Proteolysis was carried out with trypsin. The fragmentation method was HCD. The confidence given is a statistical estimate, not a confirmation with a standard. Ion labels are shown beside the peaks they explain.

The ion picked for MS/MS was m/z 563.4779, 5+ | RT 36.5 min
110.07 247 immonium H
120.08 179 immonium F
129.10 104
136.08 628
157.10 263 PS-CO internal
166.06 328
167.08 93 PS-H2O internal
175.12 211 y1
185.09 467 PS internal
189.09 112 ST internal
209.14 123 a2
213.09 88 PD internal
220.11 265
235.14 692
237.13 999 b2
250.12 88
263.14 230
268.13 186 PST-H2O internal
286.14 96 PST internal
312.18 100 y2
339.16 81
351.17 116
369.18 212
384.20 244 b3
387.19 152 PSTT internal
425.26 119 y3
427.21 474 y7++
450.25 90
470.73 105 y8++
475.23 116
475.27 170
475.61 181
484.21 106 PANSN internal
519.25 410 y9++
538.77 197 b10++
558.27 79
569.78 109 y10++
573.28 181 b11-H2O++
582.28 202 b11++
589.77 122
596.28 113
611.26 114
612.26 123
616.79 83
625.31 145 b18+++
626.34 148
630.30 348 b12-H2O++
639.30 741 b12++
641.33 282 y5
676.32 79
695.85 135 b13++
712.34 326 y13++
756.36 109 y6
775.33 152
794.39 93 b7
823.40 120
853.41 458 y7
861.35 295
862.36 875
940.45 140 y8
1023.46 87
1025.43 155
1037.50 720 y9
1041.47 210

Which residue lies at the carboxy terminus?
Arginine, R.

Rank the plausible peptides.
VHFTATHPANSNIPSTTPSPDSELHR (prob. 0.99)

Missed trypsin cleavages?
Zero.

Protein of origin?
Protein SPMIP7 (SPMIP7, A4D263), residues 373 to 398.